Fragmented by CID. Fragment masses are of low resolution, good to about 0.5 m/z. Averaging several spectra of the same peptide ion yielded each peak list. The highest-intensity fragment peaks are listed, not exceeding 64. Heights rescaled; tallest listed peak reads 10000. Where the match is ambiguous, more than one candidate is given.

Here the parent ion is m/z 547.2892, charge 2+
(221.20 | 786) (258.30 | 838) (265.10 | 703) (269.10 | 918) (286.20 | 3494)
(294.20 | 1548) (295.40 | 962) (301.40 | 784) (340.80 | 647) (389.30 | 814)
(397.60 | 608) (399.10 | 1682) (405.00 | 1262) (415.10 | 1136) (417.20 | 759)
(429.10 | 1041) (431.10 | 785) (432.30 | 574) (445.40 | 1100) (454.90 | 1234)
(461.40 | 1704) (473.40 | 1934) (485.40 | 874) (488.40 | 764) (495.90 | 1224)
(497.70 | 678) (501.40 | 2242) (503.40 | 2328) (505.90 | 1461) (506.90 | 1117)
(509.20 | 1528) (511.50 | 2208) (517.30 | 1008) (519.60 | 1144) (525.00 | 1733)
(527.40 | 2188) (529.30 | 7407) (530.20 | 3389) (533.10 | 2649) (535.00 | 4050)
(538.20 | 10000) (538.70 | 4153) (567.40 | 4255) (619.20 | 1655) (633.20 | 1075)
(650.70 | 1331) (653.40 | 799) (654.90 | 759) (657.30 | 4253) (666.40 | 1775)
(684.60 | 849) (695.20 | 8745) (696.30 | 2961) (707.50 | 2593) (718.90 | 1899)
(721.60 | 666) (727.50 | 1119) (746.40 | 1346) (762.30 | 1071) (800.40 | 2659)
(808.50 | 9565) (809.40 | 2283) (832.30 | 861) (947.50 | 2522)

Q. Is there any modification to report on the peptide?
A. Yes, the peptide is modified: carbamidomethylation on C6.

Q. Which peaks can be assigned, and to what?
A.
ion	m/z
y2 +FK	294.20
y4 +C[Carbamidomethyl]I	567.40
y6 +LQ	808.50
y6²⁺	405.00
y7²⁺ +L	461.40
b3 +DGL	286.20
b5 +LQ	527.40
b7 +C[Carbamidomethyl]I	800.40
b8 +F	947.50
y3-H2O	389.30
parent-H2O²⁺	538.20
y6 isotope	809.40

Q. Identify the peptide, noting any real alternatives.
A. DGLLQC[Carbamidomethyl]IFK (0.99)

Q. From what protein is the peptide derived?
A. Lysophospholipase NTE1 (nte1, Q9USJ4), residues 454 to 462.

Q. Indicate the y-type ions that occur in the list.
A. y2, y4, y6 and y7.

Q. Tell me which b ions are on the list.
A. b3, b5, b7 and b8.